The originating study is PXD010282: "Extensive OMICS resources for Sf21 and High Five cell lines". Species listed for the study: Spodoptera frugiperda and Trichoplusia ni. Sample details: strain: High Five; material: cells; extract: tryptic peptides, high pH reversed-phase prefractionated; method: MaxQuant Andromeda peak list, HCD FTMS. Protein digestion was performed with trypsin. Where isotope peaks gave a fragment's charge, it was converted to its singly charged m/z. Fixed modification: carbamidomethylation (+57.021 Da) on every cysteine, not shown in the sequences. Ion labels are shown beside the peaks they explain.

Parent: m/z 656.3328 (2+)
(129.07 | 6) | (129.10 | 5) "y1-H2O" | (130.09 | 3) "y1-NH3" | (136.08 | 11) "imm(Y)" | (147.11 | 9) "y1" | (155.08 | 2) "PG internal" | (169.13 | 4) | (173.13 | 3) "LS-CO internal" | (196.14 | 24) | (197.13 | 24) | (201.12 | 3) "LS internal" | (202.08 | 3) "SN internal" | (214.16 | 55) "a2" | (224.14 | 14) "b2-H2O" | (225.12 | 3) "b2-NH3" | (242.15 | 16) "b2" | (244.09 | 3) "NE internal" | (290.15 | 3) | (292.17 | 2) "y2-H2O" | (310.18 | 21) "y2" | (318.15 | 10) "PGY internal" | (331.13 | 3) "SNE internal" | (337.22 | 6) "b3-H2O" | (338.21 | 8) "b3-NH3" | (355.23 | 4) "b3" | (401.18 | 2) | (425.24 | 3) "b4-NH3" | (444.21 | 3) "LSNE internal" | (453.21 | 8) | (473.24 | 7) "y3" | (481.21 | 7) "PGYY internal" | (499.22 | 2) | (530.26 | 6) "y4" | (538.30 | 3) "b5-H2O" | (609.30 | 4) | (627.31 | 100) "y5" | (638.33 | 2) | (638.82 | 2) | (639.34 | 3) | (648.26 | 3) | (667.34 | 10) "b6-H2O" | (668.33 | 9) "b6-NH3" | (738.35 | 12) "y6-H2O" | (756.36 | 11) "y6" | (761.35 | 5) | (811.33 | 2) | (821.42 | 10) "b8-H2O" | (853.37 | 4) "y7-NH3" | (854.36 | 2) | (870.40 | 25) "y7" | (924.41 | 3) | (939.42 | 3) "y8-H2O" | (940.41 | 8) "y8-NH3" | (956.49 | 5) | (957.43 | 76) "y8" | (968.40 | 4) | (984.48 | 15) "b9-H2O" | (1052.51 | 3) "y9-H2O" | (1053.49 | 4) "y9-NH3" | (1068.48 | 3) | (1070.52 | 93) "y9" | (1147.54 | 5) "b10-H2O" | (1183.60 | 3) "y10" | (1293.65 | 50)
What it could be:
1. QILSNEPGYYK (99%)
Mods: none | Molecular formula: C60H90N14O19 | Calculated monoisotopic mass: 1310.6507 Da | Error: +0.3 ppm | Matched intensity: 79% | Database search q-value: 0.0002 | Source protein: Xaa-Pro aminopeptidase ApepP isoform X1 (LOC113508972, A0A7E5X445) | Observed mass: 1310.651 Da | Residues the ladder does not order: none